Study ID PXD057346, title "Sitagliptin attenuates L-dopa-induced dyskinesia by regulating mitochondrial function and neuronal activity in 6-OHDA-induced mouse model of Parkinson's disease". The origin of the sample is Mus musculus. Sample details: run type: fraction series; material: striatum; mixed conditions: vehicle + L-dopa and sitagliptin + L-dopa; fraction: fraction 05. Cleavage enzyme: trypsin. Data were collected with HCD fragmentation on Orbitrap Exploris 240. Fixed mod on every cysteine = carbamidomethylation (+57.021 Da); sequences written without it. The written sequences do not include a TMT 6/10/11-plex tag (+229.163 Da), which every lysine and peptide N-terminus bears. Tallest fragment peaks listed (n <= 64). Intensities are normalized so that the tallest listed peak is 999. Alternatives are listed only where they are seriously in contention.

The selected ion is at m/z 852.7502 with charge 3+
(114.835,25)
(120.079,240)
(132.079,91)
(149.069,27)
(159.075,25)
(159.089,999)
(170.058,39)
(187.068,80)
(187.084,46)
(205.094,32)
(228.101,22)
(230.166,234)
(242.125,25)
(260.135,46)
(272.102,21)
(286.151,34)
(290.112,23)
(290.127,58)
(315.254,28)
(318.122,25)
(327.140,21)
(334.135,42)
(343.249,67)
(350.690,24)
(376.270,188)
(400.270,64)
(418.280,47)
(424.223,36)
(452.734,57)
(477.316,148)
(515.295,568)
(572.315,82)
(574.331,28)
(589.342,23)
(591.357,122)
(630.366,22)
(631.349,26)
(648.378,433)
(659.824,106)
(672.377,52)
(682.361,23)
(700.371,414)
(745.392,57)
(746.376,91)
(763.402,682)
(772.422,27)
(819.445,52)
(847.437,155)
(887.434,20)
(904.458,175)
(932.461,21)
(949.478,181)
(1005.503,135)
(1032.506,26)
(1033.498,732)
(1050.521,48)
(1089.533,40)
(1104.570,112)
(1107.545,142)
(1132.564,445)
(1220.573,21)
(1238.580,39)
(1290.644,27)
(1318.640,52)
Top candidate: LGN(+0.98)GQFGEVWMGTWN(+0.98)GNTK
Confidence: confident
PTMs: deamidation on N3 and deamidation on N15
Calculated monoisotopic mass: 2555.2521 Da
Intensity explained: 92%
Bond coverage: 18 of 18
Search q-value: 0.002
Protein match: Tyrosine-protein kinase Fyn (Fyn, P39688)
Protein positions: 277-295
Order taken from the database: none
Ion assignments: 120.079 imm. F, 159.075 internal-GT, 159.089 imm. W, 187.068 internal-GE, 205.094 internal-FG, 230.166 whole tag, 272.102 internal-MGT-H2O, 286.151 internal-VW, 290.112 internal-MGT, 290.127 internal-WM-CO, 315.254 a1, 318.122 internal-WM, 334.135 internal-FGE, 343.249 b1, 376.270 y1, 400.270 b2, 477.316 y2, 515.295 b3, 572.315 b4, 574.331 y3-NH3, 591.357 y3, 630.366 y4-H2O, 631.349 y4-NH3, 648.378 y4, 672.377 a5, 682.361 b5-H2O, 700.371 b5, 745.392 y5-H2O, 746.376 y5-NH3, 763.402 y5, 819.445 a6, 847.437 b6, 887.434 b7-NH3, 904.458 b7, 932.461 y6-NH3, 949.478 y6, 1005.503 a8, 1032.506 y7-H2O, 1033.498 b8, 1050.521 y7, 1089.533 y8-H2O, 1104.570 a9, 1107.545 y8, 1132.564 b9, 1220.573 y9-H2O, 1238.580 y9, 1290.644 a10, 1318.640 b10